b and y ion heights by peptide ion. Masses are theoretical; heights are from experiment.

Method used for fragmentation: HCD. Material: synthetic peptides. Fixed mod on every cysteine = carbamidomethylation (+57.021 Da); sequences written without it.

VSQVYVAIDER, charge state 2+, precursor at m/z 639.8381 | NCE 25
(175.1190, 4%) y1+
(187.1077, 4%) b2+
(304.1616, 8%) y2+
(315.1663, 36%) b3+
(414.2347, 24%) b4+
(419.1885, 14%) y3+
(433.2243, 1%) y7++
(532.2725, 20%) y4+
(546.7878, 12%) y9++
(577.2980, 13%) b5+
(590.3038, 5%) y10++
(603.3097, 51%) y5+
(676.3665, 6%) b6+
(702.3781, 47%) y6+
(747.4036, 4%) b7+
(860.4876, 2%) b8+
(865.4414, 100%) y7+
(964.5098, 38%) y8+
(1092.5684, 7%) y9+
(1179.6005, 5%) y10+

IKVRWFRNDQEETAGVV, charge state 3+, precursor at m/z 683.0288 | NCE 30
(118.0863, 14%) y1+
(217.1547, 5%) y2+
(608.3409, 6%) b9++
(736.8915, 3%) b11++
(801.4128, 7%) b12++
(851.9366, 7%) b13++
(887.4552, 10%) b14++
(915.9659, 100%) b15++
(965.5001, 33%) b16++

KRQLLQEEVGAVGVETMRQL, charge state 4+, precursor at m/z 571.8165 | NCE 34
(132.1019, 69%) y1+
(260.1605, 7%) y2+
(324.6785, 5%) y5++
(384.2480, 9%) b6++
(389.1998, 13%) y6++
(416.2616, 30%) y3+
(448.7693, 12%) b7++
(503.2912, 3%) b14+++
(513.2905, 33%) b8++
(547.3021, 48%) y4+
(562.8248, 27%) b9++
(591.3355, 55%) b10++
(626.8541, 96%) b11++
(630.3425, 10%) y12++
(639.4301, 6%) b5+
(648.3497, 100%) y5+
(676.3882, 13%) b12++
(704.8990, 32%) b13++
(719.3879, 5%) y19+++
(754.4332, 5%) b14++
(759.3851, 32%) y14++
(767.4886, 10%) b6+
(777.3923, 97%) y6+
(933.4822, 18%) y8+
(1025.5739, 7%) b8+
(1124.6422, 4%) b9+

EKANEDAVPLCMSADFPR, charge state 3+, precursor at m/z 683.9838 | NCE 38
(175.1190, 61%) y1+
(258.1448, 15%) b2+
(272.1717, 46%) y2+
(329.1819, 5%) b3+
(419.2401, 100%) y3+
(534.2671, 18%) y4+
(534.2720, 18%) b10++
(605.3042, 23%) y5+
(687.2944, 7%) b6+
(692.3362, 79%) y6+
(758.3315, 21%) b7+
(823.3767, 61%) y7+
(857.4000, 27%) b8+
(983.4073, 75%) y8+
(1096.4915, 19%) y9+
(1193.5442, 33%) y10+

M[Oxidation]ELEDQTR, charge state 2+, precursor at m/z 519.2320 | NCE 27
(175.1190, 11%) y1+
(276.1666, 9%) y2+
(277.0853, 50%) b2+
(390.1693, 31%) b3+
(404.2252, 18%) y3+
(648.2947, 85%) y5+
(761.3788, 100%) y6+
(890.4214, 27%) y7+

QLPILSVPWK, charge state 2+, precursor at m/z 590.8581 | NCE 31
(147.1128, 4%) y1+
(242.1499, 21%) b2+
(333.1921, 4%) y2+
(339.2027, 2%) b3+
(430.2449, 73%) y3+
(452.2867, 1%) b4+
(470.2867, 41%) y8++
(526.8288, 1%) y9++
(529.3133, 7%) y4+
(616.3453, 22%) y5+
(729.4294, 45%) y6+
(842.5134, 12%) y7+
(939.5662, 100%) y8+
(1052.6503, 1%) y9+

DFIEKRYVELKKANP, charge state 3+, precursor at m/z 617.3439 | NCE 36
(116.0706, 100%) y1+
(230.1135, 9%) y2+
(263.1026, 48%) b2+
(376.1867, 7%) b3+
(557.3406, 6%) y5+
(647.3455, 5%) b10++
(673.4012, 7%) y11++
(711.3930, 10%) b11++
(737.9225, 25%) y12++
(794.4645, 7%) y13++
(799.4672, 7%) y7+
(810.9590, 13%) b13++
(867.9805, 12%) b14++
(867.9987, 12%) y14++

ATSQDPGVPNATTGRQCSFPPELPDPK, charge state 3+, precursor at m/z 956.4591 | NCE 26
(147.1128, 4%) y1+
(173.0921, 9%) b2+
(244.1656, 45%) y2+
(456.2453, 6%) y4+
(503.2096, 19%) b5+
(569.3293, 3%) y5+
(756.3522, 30%) b8+
(795.4247, 6%) y7+
(892.4775, 17%) y8+
(915.4462, 4%) y16++
(1038.4851, 4%) b11+
(1056.5126, 100%) y19++
(1134.5575, 12%) y21++
(1183.0839, 61%) y22++
(1240.5804, 11%) b13+
(1240.5974, 11%) y23++

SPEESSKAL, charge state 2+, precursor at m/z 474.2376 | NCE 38
(132.1019, 57%) y1+
(185.0921, 100%) b2+
(203.1390, 45%) y2+
(314.1347, 44%) b3+
(331.2340, 43%) y3+
(418.2660, 24%) y4+
(430.7216, 55%) y8++
(443.1772, 36%) b4+
(505.2980, 39%) y5+
(530.2093, 20%) b5+
(617.2413, 3%) b6+
(634.3406, 36%) y6+
(763.3832, 47%) y7+
(816.3734, 3%) b8+
(860.4360, 4%) y8+

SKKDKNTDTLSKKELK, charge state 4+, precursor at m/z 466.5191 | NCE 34
(147.1128, 92%) y1+
(216.1343, 87%) b2+
(230.1317, 4%) b4++
(259.1708, 12%) y4++
(260.1969, 94%) y2+
(294.1792, 39%) b5++
(323.2183, 12%) y5++
(340.1770, 3%) b9+++
(344.2292, 14%) b3+
(351.2007, 29%) b6++
(366.7343, 28%) y6++
(389.2395, 36%) y3+
(401.7245, 19%) b7++
(423.2764, 13%) y7++
(459.2380, 69%) b8++
(468.9401, 9%) y12+++
(473.8002, 74%) y8++
(507.2824, 14%) y13+++
(509.7618, 55%) b9++
(517.3344, 64%) y4+
(531.3137, 36%) y9++
(535.2932, 51%) b14+++
(549.9807, 100%) y14+++
(566.3038, 27%) b10++
(572.9879, 28%) b15+++
(581.8375, 55%) y10++
(587.3511, 31%) b5+
(592.6790, 13%) y15+++
(609.8199, 9%) b11++
(638.8590, 27%) y11++
(645.4294, 27%) y5+
(673.8674, 5%) b12++
(701.3940, 4%) b6+
(702.9065, 9%) y12++
(732.4614, 70%) y6+
(737.9149, 5%) b13++
(760.4199, 22%) y13++
(802.4361, 12%) b14++
(802.4418, 12%) b7+
(824.4674, 4%) y14++
(845.5455, 12%) y7+
(917.4687, 8%) b8+
(946.5931, 5%) y8+
(1018.5164, 4%) b9+
(1061.6201, 5%) y9+
(1131.6005, 6%) b10+

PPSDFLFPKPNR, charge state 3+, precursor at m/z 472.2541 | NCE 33
(175.1190, 13%) y1+
(193.6110, 1%) y3++
(195.1128, 1%) b2+
(257.6584, 2%) y4++
(282.1448, 3%) b3+
(289.1619, 1%) y2+
(306.1848, 17%) y5++
(379.7190, 7%) y6++
(386.2146, 55%) y3+
(397.1718, 14%) b4+
(436.2610, 2%) y7++
(509.7953, 5%) y8++
(514.3096, 11%) y4+
(544.2402, 24%) b5+
(567.3087, 4%) y9++
(610.8248, 13%) y10++
(611.3624, 100%) y5+
(657.3243, 27%) b6+
(659.3511, 27%) y11++
(758.4308, 27%) y6+
(804.3926, 6%) b7+
(871.5148, 7%) y7+
(1018.5833, 3%) y8+
(1133.6102, 3%) y9+
(1220.6422, 3%) y10+